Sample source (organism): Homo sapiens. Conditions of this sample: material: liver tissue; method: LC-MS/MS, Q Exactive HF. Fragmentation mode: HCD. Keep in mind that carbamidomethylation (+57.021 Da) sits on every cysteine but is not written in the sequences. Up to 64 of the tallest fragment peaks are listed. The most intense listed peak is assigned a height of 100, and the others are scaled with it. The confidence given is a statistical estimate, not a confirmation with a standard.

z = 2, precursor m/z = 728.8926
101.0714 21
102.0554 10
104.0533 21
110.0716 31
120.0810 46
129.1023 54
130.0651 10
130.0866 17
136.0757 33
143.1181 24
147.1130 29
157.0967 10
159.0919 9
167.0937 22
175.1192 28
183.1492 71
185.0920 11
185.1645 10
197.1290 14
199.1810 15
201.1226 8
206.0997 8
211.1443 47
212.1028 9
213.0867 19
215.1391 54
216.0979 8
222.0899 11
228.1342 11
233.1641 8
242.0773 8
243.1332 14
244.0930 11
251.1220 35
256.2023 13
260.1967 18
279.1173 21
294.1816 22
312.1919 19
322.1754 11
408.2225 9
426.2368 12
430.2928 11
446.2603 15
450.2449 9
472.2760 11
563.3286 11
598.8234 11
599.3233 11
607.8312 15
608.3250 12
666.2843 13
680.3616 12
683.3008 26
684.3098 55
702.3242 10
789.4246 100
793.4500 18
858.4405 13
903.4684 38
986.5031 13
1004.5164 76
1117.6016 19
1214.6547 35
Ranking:
  ELPLTNPELFQR | 0.99
PTMs: none; Calculated monoisotopic mass: 1455.7722 Da; Intensity explained: 40%; Bonds covered: 8 of 11; Protein's organism: Homo sapiens; Stretches of unproven order: E1-L2, P7-E8, F10-Q11
Peaks accounted for: 175.12 y1 | 450.24 y3 | 563.33 y4 | 789.42 y6 | 903.47 y7 | 1004.52 y8 | 1117.60 y9 | 1214.65 y10 | 607.83 y10++ | 243.13 b2 | 986.50 y8-H2O | 598.82 y10-H2O++ | 322.18 b3-H2O | 102.06 a1 | 215.14 a2 | 312.19 a3 | 426.24 int PLTN | 101.07 imm(Q) | 120.08 imm(F) | 599.32 y10-H2O++ isotope